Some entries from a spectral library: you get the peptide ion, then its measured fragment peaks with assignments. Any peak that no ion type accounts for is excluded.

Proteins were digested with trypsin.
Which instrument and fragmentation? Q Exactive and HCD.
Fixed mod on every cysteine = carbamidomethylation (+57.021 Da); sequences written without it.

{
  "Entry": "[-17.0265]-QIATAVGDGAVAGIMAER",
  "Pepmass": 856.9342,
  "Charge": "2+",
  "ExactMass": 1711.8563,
  "mz": [143.118, 145.097, 155.081, 157.133, 171.112, 173.092, 175.119, 185.128, 197.128, 201.087, 225.123, 228.134, 296.160, 304.161, 375.198, 379.197, 397.208, 450.234, 468.245, 506.239, 567.313, 676.343, 747.380, 796.381, 846.449, 917.487, 974.508, 1089.535, 1146.556, 1245.624, 1246.627, 1316.661, 1317.666],
  "intensity": [5, 8, 14, 16, 5, 16, 32, 8, 16, 18, 5, 6, 11, 5, 10, 100, 33, 75, 34, 16, 16, 23, 32, 6, 20, 6, 30, 13, 77, 19, 19, 6, 6],
  "assignment": ["int AV-CO", "int AT-CO", "int AT-H2O", "int IA-CO", "int AV", "int AT", "y1", "int IA", "a2", "int AE", "b2", "int AVG", "b3", "y2", "y3", "b4-H2O", "b4", "b5-H2O", "b5", "y4", "b6", "y6", "y7", "b9", "y8", "y9", "y10", "y11", "y12", "y13", "y13 13C", "y14", "y14 13C"]
}
Probability: 99%

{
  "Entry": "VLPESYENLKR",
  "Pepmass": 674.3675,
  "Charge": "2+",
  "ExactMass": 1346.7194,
  "mz": [102.055, 136.076, 158.092, 175.119, 183.149, 185.165, 199.108, 211.144, 213.160, 223.107, 227.102, 251.102, 296.123, 303.214, 314.134, 411.728, 416.298, 455.243, 477.199, 510.760, 513.314, 519.764, 530.341, 559.286, 559.784, 568.291, 606.238, 624.832, 659.383, 822.446, 891.468, 892.455, 909.478, 1020.513, 1038.521, 1118.552, 1135.574],
  "intensity": [1, 2, 1, 21, 2, 59, 39, 1, 17, 2, 41, 1, 2, 4, 12, 1, 2, 7, 1, 4, 1, 5, 9, 8, 8, 100, 2, 5, 10, 11, 1, 3, 54, 3, 22, 2, 51],
  "assignment": ["imm(E)", "imm(Y)", "y1-NH3", "y1", "int LP-CO", "a2", "int PE-CO", "int LP", "b2", "int SY-CO", "int PE", "int SY", "int PES-H2O", "y2", "int PES", "y6^2", "y3", "y7^2", "int PESY", "y8-H2O^2", "y4-NH3", "y8^2", "y4", "y9-H2O^2", "y9-H2O^2 13C", "y9^2", "int PESYE", "y10^2", "y5", "y6", "y7-H2O", "y7-NH3", "y7", "y8-H2O", "y8", "y9-NH3", "y9"]
}
Probability: 99%

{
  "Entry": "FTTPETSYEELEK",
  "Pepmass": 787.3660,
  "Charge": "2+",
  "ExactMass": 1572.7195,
  "mz": [120.081, 129.102, 130.086, 136.075, 147.113, 171.112, 185.092, 199.107, 203.102, 213.087, 221.128, 227.102, 231.097, 231.112, 241.082, 249.123, 258.144, 259.092, 276.155, 310.139, 328.149, 332.160, 389.239, 518.281, 603.779, 604.282, 612.784, 613.286, 647.324, 654.302, 654.804, 663.308, 663.811, 707.286, 810.386, 897.417, 998.466, 1109.501, 1127.507, 1224.562, 1225.564, 1325.607, 1326.615],
  "intensity": [53, 17, 14, 12, 23, 10, 14, 35, 8, 5, 26, 31, 13, 100, 5, 17, 11, 10, 11, 17, 17, 36, 13, 12, 10, 12, 38, 42, 13, 12, 17, 8, 10, 5, 11, 19, 42, 5, 19, 51, 64, 9, 9],
  "assignment": ["imm(F)", "y1-H2O", "y1-NH3", "imm(Y)", "y1", "int TP-CO", "int TT-H2O", "int TP", "int TT", "int ET-H2O", "a2", "int PE", "int ET", "b2-H2O", "int EE-H2O", "b2", "y2-H2O", "int EE", "y2", "int TPE-H2O", "int TPE", "b3-H2O", "y3", "y4", "y10-H2O^2", "y10-H2O^2 13C", "y10^2", "y10^2 13C", "y5", "y11-H2O^2", "y11-H2O^2 13C", "y11^2", "y11^2 13C", "int PETSYE", "y6", "y7", "y8", "y9-H2O", "y9", "y10", "y10 13C", "y11", "y11 13C"]
}
Probability: 99%

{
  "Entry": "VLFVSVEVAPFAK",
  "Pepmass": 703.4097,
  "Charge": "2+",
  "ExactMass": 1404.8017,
  "mz": [102.055, 120.081, 129.102, 130.086, 143.118, 147.113, 159.113, 169.097, 171.113, 185.165, 187.108, 200.139, 201.123, 213.160, 217.133, 218.150, 219.149, 229.118, 233.165, 245.128, 247.144, 261.160, 268.165, 300.155, 316.150, 316.166, 334.176, 360.228, 462.271, 533.308, 632.377, 761.418, 860.487, 947.519, 1046.588, 1193.658],
  "intensity": [8, 100, 24, 6, 11, 14, 7, 5, 6, 68, 12, 15, 12, 87, 6, 15, 41, 7, 6, 8, 17, 11, 7, 5, 6, 20, 8, 31, 73, 22, 10, 19, 11, 42, 13, 13],
  "assignment": ["imm(E)", "imm(F)", "y1-H2O", "y1-NH3", "int VA-CO", "y1", "int VS-CO", "int AP", "int VA", "a2", "int VS", "y2-H2O", "y2-NH3", "b2", "int PF-CO", "y2", "int FV-CO", "int VE", "int LF-CO", "int PF", "int FV", "int LF", "int VAP", "int EVA", "int SVE", "int APF", "int FVS", "b3", "y4", "y5", "y6", "y7", "y8", "y9", "y10", "y11"]
}
Probability: 99%